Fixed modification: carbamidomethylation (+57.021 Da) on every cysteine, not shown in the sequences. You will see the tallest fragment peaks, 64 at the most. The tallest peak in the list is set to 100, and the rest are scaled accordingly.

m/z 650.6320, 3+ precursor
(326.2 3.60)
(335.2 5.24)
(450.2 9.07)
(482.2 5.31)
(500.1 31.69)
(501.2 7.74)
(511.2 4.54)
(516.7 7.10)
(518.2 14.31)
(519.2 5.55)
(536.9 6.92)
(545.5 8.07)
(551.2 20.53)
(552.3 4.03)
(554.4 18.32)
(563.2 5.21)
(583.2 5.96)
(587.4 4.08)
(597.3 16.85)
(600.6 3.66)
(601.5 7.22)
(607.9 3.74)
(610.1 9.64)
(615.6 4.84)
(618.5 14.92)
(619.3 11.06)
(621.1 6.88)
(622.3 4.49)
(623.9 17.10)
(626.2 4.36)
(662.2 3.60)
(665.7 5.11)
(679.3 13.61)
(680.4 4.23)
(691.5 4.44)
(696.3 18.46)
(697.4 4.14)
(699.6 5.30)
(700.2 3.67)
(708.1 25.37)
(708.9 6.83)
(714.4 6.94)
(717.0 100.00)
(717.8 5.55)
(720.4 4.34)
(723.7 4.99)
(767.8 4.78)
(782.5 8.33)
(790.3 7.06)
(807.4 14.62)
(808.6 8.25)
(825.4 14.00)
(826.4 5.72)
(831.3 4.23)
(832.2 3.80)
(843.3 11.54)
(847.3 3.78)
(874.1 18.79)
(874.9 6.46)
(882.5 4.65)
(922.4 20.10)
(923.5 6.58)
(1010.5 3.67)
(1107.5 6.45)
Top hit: EKEMPVEGQDQQTDSTK
Match confidence: 99%
Molecular formula: C78H128N22O34S
Matched intensity: 55%
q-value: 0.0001
Protein match: RAS protein activator like 2 (Rasal2, E9PW37)
Species: Mus musculus
Residues whose order the peaks leave open: E1-E3, P5-V6, G8-Q9, S15-K17
Peak labels: [(335.2, "y3"), (450.2, "y4"), (551.2, "y5"), (679.3, "y6"), (807.4, "y7"), (922.4, "y8"), (1107.5, "y10"), (554.4, "y10++"), (717.0, "y13++"), (782.5, "y14++"), (518.2, "b4"), (714.4, "b6"), (843.3, "b7"), (700.2, "b12++"), (790.3, "y7-NH3"), (500.1, "b4-H2O"), (696.3, "b6-H2O"), (825.4, "b7-H2O"), (519.2, "b4 M+1"), (552.3, "y5 M+1"), (680.4, "y6 M+1"), (826.4, "b7-H2O M+1"), (923.5, "y8 M+1")]

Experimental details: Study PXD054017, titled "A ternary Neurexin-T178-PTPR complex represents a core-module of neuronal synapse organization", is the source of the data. Species in the dataset: Mus musculus and Rattus norvegicus. Conditions of this sample: material: brain membrane fraction; treatment: control IgG affinity purification; method: Orbitrap Elite, CID top10. The protease used was trypsin. Fragmented using CID. Expect fragment mass errors of up to 0.5 m/z.